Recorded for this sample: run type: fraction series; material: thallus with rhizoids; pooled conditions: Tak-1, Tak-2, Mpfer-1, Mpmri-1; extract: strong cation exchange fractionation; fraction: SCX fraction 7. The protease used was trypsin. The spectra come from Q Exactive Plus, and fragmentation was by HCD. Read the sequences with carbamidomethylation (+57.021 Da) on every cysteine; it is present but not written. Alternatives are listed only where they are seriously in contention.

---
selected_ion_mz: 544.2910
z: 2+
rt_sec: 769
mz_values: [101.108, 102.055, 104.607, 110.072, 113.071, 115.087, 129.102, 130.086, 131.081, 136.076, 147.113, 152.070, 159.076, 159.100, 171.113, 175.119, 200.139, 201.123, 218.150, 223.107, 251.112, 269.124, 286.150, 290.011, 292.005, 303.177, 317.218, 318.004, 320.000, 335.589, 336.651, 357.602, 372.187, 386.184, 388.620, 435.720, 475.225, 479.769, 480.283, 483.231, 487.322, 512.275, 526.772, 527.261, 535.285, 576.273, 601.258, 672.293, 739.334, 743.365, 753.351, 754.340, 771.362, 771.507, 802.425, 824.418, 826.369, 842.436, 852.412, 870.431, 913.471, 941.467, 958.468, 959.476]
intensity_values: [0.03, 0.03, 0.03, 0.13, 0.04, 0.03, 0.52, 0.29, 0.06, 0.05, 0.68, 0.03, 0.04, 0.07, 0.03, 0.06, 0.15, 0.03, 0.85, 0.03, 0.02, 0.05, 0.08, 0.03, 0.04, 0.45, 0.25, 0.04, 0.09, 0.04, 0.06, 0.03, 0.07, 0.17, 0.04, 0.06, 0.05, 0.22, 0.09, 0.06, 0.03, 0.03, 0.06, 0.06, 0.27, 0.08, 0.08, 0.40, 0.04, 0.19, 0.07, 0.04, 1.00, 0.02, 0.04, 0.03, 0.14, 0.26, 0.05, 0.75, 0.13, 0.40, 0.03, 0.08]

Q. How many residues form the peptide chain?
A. Its length is 10 residues.

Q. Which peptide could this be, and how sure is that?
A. {"ERGEEAVVAK": "99%"}

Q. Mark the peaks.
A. 101.108 is immonium K, 102.055 is a1, 129.102 is y1-H2O, 130.086 is y1-NH3, 147.113 is y1, 171.113 is internal-AV, 200.139 is y2-H2O, 201.123 is y2-NH3, 218.150 is y2, 269.124 is b2-NH3, 286.150 is b2, 317.218 is y3, 336.651 is b6²⁺, 386.184 is b7²⁺, 435.720 is b8²⁺, 479.769 is y9²⁺, 487.322 is y5, 535.285 is precursor-H2O²⁺, 601.258 is b5, 672.293 is b6, 743.365 is a7, 753.351 is b7-H2O, 754.340 is b7-NH3, 771.362 is b7, 802.425 is y8, 842.436 is a8, 852.412 is b8-H2O, 870.431 is b8, 913.471 is a9, 941.467 is b9

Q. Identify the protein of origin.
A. Uncharacterized protein (AXG93_2015s1250, A0A176W2V6), residues 452 to 461 (not unique: other genes encoding it, 1).

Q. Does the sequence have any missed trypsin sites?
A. Missed cleavages: 1; C-terminal to R2.

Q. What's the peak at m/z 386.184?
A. The peak at m/z 386.184 is the ion b7²⁺, which here means the first 7 residues (ERGEEAV), charge 2+.

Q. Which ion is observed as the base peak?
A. m/z 771.362 is b7: the first 7 residues (ERGEEAV), charge 1+.